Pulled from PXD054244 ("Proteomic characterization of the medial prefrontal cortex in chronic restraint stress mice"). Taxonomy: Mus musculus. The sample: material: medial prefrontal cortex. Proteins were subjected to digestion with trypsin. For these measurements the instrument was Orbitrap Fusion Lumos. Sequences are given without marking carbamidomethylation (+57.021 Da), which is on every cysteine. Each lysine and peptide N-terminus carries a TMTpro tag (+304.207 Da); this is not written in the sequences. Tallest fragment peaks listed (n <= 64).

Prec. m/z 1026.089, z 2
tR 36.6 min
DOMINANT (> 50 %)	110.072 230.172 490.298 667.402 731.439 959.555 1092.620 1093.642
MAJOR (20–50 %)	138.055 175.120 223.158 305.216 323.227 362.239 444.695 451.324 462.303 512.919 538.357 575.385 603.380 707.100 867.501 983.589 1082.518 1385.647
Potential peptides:
1. GQIQLDPQTVESK, 0.99
Mods: only the fixed ones; Chemical formula: C77[13C]14H153N19[15N]4O29; Monoisotopic mass: 2050.1556 Da; Matched intensity: 56%; Bond coverage: 9 of 12; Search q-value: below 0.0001; Protein match: Active breakpoint cluster region-related protein (Abr, Q5SSL4); Organism: Mus musculus; Residues whose order the peaks leave open: L5-D6, P7-Q8, T9-V10
Peak labels: 305.216 = tag ion, 362.239 = b1, 451.324 = y1, 462.303 = a2, 490.298 = b2, 538.357 = y2, 575.385 = a3, 603.380 = b3, 667.402 = y3, 731.439 = b4, 867.501 = y5, 959.555 = b6, 1092.620 = y7